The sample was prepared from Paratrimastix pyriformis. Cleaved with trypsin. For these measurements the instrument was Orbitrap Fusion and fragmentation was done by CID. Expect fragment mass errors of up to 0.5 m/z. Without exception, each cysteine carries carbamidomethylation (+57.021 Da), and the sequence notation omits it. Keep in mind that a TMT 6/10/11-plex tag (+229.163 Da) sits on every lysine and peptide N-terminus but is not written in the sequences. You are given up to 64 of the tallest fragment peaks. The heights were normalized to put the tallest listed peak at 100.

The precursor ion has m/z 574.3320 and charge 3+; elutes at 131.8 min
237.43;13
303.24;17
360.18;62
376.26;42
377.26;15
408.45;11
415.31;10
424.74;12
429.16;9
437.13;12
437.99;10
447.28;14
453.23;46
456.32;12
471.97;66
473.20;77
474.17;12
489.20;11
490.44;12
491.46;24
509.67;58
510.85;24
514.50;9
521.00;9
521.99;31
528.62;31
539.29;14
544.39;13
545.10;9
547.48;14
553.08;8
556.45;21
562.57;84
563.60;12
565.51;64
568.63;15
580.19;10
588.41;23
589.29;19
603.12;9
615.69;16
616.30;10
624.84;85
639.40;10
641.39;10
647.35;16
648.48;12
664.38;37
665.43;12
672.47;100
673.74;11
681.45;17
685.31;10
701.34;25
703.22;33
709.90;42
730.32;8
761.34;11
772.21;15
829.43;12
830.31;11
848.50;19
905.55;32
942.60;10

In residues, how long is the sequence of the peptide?
Its length is 14 residues.

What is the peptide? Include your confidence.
{"VSTALFGLETIGQR": 0.99}

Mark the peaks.
y2	303.24
y3	360.18
y8(2+)	437.13
b7(2+)	453.23
y4	473.20
y4 13C	474.17
b8(2+)	509.67
b9-H2O(2+)	565.51
p-H2O(3+)	568.63
b4	588.41
y11(2+)	603.12
b10(2+)	624.84
b11-H2O(2+)	672.47
b11(2+)	681.45
y6-H2O	685.31
b5	701.34
y6	703.22
b12(2+)	709.90
b6	848.50
b7	905.55

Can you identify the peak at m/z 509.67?
mz=509.67; ion=b8(2+); description=the first 8 residues (VSTALFGL), charge 2+

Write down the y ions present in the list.
y2, y3, y4, y6, y8 and y11.

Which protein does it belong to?
Calcineurin-like phosphoesterase domain-containing protein (PAPYR_3556, A0ABQ8ULV9), residues 90 to 103.